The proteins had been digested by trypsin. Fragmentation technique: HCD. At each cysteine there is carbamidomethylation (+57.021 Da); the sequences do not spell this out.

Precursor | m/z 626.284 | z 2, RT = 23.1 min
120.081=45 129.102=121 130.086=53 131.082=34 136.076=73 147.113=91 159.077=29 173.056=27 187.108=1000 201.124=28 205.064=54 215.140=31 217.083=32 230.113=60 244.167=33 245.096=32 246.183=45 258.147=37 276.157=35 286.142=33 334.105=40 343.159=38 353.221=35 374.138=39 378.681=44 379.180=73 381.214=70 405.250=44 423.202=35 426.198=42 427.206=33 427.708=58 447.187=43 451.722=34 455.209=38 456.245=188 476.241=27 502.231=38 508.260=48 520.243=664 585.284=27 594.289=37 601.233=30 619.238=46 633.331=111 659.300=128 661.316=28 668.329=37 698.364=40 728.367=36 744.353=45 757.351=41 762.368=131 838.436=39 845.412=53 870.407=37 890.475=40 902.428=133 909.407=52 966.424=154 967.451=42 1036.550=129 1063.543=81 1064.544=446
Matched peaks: 147.113 y(1) +K, 276.157 y(2) +E, 520.243 y(4) +PM[+15.9949], 633.331 y(5) +I, 762.368 y(6) +E, 909.407 y(7) +M[+15.9949], 455.209 y(7)(2+), 966.424 y(8) +G, 173.056 b(2) +GD, 286.142 b(3) +L, 343.159 b(4) +G, 619.238 b(6) +M[+15.9949]E, 129.102 y(1)-H2O, 130.086 y(1)-NH3, 456.245 y(4)-CH4SO, 502.231 y(4)-H2O, 744.353 y(6)-H2O, 845.412 y(7)-CH4SO, 902.428 y(8)-CH4SO, 426.198 b(5)-CH4SO, 601.233 b(6)-H2O, 668.329 b(7)-CH4SO, 258.147 a(3), 594.289 prec-CH4SO(2+), 334.105 int. GM[+15.9949]E, 374.138 int. PM[+15.9949]E
Interpretation: GDLGM[+15.9949]EIPM[+15.9949]EK
Confidence: secure
Mods: oxidation on M5 and oxidation on M9 | Calculated monoisotopic mass: 1250.5523 Da | Bonds covered: 8 of 10 | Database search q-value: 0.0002 | Order not fixed by the main ion series: G1-D2, P8-M9